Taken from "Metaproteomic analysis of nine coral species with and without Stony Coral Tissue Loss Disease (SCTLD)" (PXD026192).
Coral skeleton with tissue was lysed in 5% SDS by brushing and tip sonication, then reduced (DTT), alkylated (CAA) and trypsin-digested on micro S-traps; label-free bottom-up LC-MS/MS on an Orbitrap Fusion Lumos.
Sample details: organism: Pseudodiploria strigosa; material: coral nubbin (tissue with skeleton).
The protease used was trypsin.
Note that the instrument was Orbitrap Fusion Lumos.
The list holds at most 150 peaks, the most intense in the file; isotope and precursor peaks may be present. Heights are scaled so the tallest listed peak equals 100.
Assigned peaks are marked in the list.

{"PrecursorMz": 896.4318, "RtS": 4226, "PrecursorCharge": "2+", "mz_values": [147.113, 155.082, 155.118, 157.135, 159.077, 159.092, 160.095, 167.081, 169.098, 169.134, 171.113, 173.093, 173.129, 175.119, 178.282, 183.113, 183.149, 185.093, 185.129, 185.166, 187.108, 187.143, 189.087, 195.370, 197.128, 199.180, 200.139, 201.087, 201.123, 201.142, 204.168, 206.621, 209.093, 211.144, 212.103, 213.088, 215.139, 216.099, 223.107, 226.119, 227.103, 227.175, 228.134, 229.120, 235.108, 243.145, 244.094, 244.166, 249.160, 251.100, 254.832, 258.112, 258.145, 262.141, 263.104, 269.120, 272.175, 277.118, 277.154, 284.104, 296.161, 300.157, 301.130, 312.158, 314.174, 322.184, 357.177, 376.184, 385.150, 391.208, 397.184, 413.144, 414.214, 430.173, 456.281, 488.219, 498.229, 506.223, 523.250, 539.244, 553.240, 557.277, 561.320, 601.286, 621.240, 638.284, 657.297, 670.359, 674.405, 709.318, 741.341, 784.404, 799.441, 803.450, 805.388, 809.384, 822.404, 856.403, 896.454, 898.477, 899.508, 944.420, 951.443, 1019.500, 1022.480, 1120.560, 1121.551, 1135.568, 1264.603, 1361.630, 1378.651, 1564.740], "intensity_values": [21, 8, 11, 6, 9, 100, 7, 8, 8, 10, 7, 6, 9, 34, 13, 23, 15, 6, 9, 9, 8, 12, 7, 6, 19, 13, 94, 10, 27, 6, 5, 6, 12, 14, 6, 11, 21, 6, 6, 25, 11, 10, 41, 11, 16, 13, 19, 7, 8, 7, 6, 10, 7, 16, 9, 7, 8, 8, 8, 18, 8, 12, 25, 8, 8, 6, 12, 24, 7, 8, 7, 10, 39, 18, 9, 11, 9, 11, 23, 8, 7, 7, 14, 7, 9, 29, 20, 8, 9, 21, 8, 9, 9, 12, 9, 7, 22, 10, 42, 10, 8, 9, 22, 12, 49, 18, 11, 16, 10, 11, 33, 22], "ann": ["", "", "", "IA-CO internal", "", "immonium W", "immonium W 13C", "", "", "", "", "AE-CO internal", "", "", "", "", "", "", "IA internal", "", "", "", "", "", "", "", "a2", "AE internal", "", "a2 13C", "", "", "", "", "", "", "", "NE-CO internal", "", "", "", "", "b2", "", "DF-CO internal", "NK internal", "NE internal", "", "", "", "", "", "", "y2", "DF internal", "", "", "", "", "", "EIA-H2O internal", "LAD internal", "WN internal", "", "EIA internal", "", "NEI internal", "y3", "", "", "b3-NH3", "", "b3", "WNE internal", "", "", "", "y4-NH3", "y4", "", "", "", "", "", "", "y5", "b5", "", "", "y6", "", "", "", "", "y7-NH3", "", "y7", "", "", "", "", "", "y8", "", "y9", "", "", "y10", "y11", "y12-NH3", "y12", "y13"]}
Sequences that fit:
- NLWNEIAELADFNKD, probability 99%
Modifications: none | Monoisotopic mass: 1790.8475 Da | Backbone bonds with an ion: 12 of 14 | Measured neutral mass: 1790.849 Da | Residues whose order the peaks leave open: N1-L2, K14-D15